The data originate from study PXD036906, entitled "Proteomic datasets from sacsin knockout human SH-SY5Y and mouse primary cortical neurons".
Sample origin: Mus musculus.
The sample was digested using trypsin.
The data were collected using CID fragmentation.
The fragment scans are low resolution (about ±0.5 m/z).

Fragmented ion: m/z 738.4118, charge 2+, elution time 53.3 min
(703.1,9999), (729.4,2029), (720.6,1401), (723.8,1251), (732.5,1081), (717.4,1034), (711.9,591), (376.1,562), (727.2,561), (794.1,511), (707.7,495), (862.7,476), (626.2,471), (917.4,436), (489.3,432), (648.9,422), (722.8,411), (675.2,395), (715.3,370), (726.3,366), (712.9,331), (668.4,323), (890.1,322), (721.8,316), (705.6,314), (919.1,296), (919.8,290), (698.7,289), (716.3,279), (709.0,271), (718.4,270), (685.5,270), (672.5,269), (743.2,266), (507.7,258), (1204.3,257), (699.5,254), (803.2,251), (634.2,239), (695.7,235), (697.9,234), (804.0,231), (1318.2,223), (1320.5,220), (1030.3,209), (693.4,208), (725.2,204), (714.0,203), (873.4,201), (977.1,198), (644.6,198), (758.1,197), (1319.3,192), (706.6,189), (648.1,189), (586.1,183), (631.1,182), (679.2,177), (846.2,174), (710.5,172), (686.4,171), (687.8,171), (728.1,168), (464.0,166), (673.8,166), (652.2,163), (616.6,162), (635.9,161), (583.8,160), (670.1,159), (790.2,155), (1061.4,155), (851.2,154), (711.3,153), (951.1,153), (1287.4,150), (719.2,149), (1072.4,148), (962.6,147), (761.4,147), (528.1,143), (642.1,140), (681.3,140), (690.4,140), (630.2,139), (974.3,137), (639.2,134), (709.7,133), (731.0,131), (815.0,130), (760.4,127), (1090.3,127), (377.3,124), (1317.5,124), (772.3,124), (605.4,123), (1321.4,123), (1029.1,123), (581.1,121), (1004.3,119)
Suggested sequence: (tmt)-GQSQLFSLNPR
Confidence in the match: high
Modifications: a TMT 6/10/11-plex tag on the N-terminus | Molecular formula: C62[13C]4H107N18[15N]O19 | Calculated mass: 1474.8095 Da | Source protein: Protocadherin gamma A11 (Pcdhga11, Q91XY8) | Residues: 70-80 | Species: Mus musculus | Order not fixed by the main ion series: G1-R11
Peak annotations: 729.4: prec-H2O++, 726.3: b5-NH3, 873.4: b6-NH3